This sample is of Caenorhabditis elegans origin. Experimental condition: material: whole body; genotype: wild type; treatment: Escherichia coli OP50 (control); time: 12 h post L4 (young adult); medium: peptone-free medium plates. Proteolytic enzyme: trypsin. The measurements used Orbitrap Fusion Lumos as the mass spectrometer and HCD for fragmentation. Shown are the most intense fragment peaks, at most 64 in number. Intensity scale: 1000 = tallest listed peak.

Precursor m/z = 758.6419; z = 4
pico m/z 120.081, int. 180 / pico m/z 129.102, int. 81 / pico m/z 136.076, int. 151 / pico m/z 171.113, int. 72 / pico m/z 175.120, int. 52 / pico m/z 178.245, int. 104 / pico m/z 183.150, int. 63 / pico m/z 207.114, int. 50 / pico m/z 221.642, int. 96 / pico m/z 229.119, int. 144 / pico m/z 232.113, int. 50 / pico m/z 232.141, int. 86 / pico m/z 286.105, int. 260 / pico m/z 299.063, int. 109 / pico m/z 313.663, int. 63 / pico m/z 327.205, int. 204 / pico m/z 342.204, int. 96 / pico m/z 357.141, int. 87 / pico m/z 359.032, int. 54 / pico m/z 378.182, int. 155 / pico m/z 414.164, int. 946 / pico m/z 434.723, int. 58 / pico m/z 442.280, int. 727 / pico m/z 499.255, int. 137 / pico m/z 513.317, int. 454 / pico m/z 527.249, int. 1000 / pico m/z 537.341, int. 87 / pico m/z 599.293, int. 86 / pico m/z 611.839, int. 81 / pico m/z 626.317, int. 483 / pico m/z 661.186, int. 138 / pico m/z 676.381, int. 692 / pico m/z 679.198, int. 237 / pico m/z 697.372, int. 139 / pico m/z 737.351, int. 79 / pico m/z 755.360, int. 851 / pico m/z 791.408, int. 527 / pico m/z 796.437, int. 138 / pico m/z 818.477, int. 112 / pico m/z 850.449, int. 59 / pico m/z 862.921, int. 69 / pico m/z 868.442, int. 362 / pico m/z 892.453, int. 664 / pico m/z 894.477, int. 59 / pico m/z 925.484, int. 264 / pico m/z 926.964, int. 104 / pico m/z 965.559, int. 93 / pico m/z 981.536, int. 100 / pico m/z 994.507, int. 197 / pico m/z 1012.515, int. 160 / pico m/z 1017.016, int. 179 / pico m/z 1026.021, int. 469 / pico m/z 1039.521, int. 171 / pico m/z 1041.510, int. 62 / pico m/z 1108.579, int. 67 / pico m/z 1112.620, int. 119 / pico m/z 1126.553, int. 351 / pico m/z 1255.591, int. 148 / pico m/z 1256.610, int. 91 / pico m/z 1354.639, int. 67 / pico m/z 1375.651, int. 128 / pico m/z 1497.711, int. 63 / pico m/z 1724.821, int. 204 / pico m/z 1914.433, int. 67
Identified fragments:
- 175.120: y1
- 232.141: y2
- 442.280: y4
- 221.642: y4++
- 513.317: y5
- 676.381: y6
- 791.408: y7
- 892.453: y8
- 1039.521: y9
- 1126.553: y10
- 1255.591: y11
- 1724.821: y15
- 862.921: y15++
- 926.964: y16++
- 1026.021: y18++
- 286.105: b3
- 357.141: b4
- 414.164: b5
- 527.249: b6
- 626.317: b7
- 755.360: b8
- 868.442: b9
- 981.536: b10
- 1017.016: y18-H2O++
- 737.351: b8-H2O
- 499.255: a6
- 171.113: int GI
- 229.119: int VE
- 327.205: int PTK
- 342.204: int IVE
- 537.341: int PTKPL
- 697.372: int PTKPLC[Carbamidomethyl]
- 120.081: imm(F)
- 136.076: imm(Y)
Match: [Delta:H(2)C(2)]-SGDAGIVELIPTKPLC[Carbamidomethyl]VESFTDYAPLGR
Chance of being right: 85%
Also possible: something unlisted [15%]
PTMs: an acetaldehyde adduct on the N-terminus and carbamidomethylation on C16; Calculated mass: 3030.5372 Da; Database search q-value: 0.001; Species: Caenorhabditis elegans; Measured neutral mass: 3030.538 Da; Stretches of unproven order: S1-D3, P11-T12, P14-V17, P25-L26